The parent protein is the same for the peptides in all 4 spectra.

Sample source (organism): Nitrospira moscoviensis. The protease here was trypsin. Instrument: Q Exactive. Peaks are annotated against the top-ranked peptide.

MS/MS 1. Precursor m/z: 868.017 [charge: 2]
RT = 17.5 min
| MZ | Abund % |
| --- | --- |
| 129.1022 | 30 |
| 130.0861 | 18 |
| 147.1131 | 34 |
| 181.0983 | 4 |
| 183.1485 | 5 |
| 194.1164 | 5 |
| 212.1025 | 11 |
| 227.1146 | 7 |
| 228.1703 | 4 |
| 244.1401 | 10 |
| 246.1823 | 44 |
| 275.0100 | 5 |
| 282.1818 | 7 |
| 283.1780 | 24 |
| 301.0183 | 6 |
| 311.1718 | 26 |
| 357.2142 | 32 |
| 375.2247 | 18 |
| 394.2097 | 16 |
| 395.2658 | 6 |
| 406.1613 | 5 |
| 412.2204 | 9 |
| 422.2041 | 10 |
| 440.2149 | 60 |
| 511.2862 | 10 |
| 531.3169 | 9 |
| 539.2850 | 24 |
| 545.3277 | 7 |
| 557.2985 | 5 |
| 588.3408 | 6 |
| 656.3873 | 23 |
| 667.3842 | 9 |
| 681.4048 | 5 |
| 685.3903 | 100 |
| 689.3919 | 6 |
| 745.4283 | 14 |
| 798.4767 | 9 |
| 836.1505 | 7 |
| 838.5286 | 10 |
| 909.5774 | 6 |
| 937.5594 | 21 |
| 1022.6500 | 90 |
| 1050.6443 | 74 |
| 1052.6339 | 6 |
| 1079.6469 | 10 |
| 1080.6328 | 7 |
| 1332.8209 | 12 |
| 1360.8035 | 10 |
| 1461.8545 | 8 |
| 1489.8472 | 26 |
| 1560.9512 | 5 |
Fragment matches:
129.1022	y_1-H2O
130.0861	y_1-NH3
147.1131	y_1
212.1025	internal PGG
227.1146	b_2-NH3
228.1703	y_2-H2O
244.1401	b_2
246.1823	y_2
282.1818	internal PIA
311.1718	internal PGGV
357.2142	y_3-H2O
375.2247	y_3
395.2658	internal PIAI
440.2149	internal PGGVE
531.3169	y_5
539.2850	internal PGGVEV
588.3408	y_6
656.3873	b_6
667.3842	y_7-H2O
685.3903	y_7
745.4283	b_15²⁺
798.4767	y_8
937.5594	b_9
1022.6500	a_10
1050.6443	b_10
1079.6469	y_11
1332.8209	a_14
1360.8035	b_14
1461.8545	a_15
1489.8472	b_15
Candidates:
#1 SRIGNKPIAIPGGVEVK (0.99)

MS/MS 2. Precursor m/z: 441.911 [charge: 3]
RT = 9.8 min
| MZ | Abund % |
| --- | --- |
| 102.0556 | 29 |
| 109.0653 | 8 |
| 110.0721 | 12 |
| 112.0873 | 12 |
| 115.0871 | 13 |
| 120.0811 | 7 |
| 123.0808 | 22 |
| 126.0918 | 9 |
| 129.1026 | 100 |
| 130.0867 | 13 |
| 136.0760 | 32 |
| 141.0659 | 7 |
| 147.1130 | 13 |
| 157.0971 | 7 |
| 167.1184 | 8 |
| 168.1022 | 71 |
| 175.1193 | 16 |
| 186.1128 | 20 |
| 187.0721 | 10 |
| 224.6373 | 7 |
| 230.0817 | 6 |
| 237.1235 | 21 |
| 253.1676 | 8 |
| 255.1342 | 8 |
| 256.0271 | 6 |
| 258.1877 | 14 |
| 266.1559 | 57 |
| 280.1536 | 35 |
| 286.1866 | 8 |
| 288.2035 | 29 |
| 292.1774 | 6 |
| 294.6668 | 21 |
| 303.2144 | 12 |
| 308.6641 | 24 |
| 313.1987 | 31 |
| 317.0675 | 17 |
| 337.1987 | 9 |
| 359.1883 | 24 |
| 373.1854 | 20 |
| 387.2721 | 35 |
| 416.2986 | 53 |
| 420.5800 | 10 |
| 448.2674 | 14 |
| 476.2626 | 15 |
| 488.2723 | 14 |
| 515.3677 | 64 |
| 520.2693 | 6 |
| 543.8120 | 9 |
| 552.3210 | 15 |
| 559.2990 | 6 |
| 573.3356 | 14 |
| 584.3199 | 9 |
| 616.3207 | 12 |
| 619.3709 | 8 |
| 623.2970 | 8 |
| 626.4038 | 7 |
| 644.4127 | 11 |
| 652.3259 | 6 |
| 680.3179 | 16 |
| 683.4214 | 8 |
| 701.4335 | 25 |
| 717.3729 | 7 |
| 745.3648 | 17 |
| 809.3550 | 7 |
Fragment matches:
102.0556	imm(E)
112.0873	imm(R-NH3)
129.1026	a_2
130.0867	y_1-NH3
136.0760	imm(Y)
147.1130	y_1
157.0971	b_2
258.1877	y_4²⁺
286.1866	y_2-NH3
303.2144	y_2
313.1987	b_3
416.2986	y_3
420.5800	precursor-CH4SO³⁺
448.2674	a_4
476.2626	b_4
515.3677	y_4
552.3210	y_9-CH4SO²⁺
559.2990	b_5-CH4SO
584.3199	y_9²⁺
616.3207	b_6-CH4SO
623.2970	b_5
626.4038	y_5-H2O
644.4127	y_5
652.3259	a_6
680.3179	b_6
683.4214	y_6-H2O
701.4335	y_6
745.3648	b_7-CH4SO
809.3550	b_7
Candidates:
#1 GVRYM[Oxidation]GEVLRK (0.99)

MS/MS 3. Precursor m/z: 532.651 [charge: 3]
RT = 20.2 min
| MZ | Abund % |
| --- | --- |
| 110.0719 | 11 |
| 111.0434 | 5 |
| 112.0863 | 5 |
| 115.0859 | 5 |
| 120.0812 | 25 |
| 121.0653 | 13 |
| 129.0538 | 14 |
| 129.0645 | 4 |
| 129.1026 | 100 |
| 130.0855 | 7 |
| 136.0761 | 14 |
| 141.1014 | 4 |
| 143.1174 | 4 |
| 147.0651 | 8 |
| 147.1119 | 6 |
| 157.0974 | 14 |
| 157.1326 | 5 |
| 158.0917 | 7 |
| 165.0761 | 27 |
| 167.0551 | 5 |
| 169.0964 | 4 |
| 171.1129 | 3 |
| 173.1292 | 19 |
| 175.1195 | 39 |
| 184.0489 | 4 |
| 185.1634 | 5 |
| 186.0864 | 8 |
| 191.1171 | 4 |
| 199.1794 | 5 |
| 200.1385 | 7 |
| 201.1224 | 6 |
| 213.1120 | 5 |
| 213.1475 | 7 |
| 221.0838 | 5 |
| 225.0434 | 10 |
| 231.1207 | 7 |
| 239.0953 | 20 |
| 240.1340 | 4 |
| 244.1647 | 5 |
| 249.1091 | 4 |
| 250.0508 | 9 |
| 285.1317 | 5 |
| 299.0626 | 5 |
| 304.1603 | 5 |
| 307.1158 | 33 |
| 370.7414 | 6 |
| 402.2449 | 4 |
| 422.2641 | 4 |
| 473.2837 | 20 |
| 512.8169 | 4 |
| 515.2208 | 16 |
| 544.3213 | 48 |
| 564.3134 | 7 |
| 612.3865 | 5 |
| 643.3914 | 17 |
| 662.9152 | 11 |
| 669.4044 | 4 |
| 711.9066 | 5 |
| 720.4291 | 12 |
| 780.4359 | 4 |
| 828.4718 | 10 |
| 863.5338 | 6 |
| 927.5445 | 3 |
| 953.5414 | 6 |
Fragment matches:
112.0863	imm(R-NH3)
129.1026	a_2
143.1174	internal VA-CO
157.0974	b_2
158.0917	y_1-NH3
171.1129	internal VA
175.1195	y_1
186.0864	internal GQ
402.2449	y_3
473.2837	y_4
544.3213	y_5
643.3914	y_6
662.9152	y_12²⁺
669.4044	b_6
711.9066	y_13-NH3²⁺
720.4291	y_13²⁺
828.4718	y_8
927.5445	y_9
Candidates:
#1 GVDKRLVGQVAANLR (0.99)

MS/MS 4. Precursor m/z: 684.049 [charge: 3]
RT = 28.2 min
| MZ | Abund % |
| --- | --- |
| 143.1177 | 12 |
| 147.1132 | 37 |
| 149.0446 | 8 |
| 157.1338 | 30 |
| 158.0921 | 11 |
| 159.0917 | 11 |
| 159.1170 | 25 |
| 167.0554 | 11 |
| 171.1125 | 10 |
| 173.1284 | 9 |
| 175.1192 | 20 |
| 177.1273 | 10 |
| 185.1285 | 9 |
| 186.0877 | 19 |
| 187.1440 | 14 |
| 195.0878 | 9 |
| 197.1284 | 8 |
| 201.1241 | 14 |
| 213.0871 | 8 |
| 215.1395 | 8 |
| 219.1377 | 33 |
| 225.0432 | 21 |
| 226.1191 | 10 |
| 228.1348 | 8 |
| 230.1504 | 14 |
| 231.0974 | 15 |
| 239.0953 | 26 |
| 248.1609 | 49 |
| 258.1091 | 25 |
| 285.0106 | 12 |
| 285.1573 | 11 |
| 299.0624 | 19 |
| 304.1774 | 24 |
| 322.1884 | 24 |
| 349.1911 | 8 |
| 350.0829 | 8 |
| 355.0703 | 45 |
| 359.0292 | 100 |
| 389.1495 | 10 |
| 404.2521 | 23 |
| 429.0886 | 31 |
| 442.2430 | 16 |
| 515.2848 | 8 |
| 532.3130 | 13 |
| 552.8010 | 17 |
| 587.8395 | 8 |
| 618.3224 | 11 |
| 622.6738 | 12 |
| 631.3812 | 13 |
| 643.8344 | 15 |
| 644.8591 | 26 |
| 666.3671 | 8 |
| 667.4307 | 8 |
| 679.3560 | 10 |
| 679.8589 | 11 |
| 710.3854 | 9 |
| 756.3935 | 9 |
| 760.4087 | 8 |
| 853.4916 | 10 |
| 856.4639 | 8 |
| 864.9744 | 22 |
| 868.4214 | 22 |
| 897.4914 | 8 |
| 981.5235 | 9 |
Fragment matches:
147.1132	y_1
157.1338	a_2
185.1285	b_2
230.1504	y_2-H2O
248.1609	y_2
285.1573	internal VQG
304.1774	b_3-H2O
322.1884	b_3
404.2521	y_4
515.2848	y_5-NH3
532.3130	y_5
587.8395	b_11²⁺
622.6738	y_17³⁺
631.3812	y_6
643.8344	y_12-NH3²⁺
644.8591	b_12²⁺
710.3854	b_13²⁺
856.4639	y_16-NH3²⁺
864.9744	y_16²⁺
981.5235	y_18-NH3²⁺
Candidates:
#1 ALHGLVRAELNNMVQGVTK (0.99)

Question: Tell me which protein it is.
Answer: Large ribosomal subunit protein uL6 (rplF, A0A0K2G9V7).

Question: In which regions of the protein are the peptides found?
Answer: SRIGNKPIAIPGGVEVK (2-18), ALHGLVRAELNNMVQGVTK (63-81), GVDKRLVGQVAANLR (135-149), GVRYMGEVLRK (161-171).

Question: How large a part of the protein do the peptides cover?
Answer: 35% (62 of 178 residues).